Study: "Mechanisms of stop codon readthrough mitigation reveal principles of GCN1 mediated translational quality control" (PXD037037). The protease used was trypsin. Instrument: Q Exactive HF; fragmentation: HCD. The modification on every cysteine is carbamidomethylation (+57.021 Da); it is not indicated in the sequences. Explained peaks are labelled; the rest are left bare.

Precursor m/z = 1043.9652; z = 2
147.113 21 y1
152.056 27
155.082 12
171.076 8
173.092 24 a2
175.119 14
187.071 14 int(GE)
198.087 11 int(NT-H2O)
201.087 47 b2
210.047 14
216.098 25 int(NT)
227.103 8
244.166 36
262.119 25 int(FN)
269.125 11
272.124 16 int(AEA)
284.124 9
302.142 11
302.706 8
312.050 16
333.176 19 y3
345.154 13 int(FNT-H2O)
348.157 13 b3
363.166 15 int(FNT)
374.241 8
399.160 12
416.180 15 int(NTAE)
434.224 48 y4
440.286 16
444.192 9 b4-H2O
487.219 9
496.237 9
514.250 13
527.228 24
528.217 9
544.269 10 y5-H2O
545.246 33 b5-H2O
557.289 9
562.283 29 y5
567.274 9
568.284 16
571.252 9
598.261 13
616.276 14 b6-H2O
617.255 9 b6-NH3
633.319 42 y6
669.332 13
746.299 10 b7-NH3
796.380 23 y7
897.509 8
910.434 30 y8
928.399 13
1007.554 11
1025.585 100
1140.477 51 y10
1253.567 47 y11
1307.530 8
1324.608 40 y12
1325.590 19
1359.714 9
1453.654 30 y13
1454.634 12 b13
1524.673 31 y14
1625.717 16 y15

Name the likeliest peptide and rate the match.
EAFNTAEALDDNYAQTGEK
ID confidence: 0.99